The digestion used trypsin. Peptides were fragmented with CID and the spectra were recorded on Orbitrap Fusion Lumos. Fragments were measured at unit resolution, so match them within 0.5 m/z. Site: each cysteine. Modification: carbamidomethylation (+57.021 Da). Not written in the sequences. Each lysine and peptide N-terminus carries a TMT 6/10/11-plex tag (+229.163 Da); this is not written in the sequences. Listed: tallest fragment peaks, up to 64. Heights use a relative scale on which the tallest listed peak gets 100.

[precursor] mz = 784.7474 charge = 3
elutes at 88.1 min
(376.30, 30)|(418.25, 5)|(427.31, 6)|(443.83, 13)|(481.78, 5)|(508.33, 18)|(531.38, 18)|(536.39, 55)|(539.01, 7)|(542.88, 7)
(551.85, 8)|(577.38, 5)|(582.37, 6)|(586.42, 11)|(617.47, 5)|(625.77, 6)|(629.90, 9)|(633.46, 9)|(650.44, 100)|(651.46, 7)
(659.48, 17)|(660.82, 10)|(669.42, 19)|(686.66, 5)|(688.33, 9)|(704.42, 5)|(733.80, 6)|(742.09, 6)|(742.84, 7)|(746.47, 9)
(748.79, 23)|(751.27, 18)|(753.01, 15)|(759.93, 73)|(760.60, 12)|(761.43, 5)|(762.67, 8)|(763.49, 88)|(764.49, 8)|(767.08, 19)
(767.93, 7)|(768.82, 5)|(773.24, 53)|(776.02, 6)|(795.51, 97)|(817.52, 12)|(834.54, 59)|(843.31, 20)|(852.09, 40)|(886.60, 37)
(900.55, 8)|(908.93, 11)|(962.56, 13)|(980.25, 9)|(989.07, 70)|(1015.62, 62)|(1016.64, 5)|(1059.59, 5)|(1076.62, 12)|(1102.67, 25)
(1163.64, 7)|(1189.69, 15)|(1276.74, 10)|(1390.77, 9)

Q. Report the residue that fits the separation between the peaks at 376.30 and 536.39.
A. Difference 160.09, in line with cysteine (C) with carbamidomethylation (residue mass 160.03).

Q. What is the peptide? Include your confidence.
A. STIQNLESSSNQALNCK, high

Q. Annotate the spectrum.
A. 376.30 [y1], 418.25 [b2], 443.83 [b6(2+)], 481.78 [y6(2+)], 508.33 [b7(2+)], 531.38 [b3], 536.39 [y2], 539.01 [y7(2+)], 542.88 [b8-18(2+)], 551.85 [b8(2+)], 582.37 [y8(2+)], 586.42 [b9-18(2+)], 625.77 [y9(2+)], 629.90 [b10-18(2+)], 633.46 [y3-17], 650.44 [y3], 651.46 [y3 isotope], 659.48 [b4], 669.42 [y10(2+)], 733.80 [y11(2+)], 746.47 [y4-17], 759.93 [b12(2+)], 763.49 [y4], 764.49 [y4 isotope], 795.51 [b13(2+)], 817.52 [y5-17], 834.54 [y5], 852.09 [b14(2+)], 886.60 [b6], 908.93 [b15(2+)], 962.56 [y6], 980.25 [b16-18(2+)], 989.07 [b16(2+)], 1015.62 [b7], 1016.64 [b7 isotope], 1059.59 [y7-17], 1076.62 [y7], 1102.67 [b8], 1163.64 [y8], 1189.69 [b9], 1276.74 [b10], 1390.77 [b11]

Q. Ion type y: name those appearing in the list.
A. y1, y2, y3, y4, y5, y6, y7, y8, y9, y10 and y11.

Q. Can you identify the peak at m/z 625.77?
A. m/z 625.77 corresponds to y9(2+), i.e. the last 9 residues (SSNQALNCK), charge 2+.

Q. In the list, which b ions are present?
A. b2, b3, b4, b6, b7, b8, b9, b10, b11, b12, b13, b14, b15 and b16.

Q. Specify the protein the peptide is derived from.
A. Intron Large complex component GCFC2 (GCFC2, P16383), residues 305 to 321.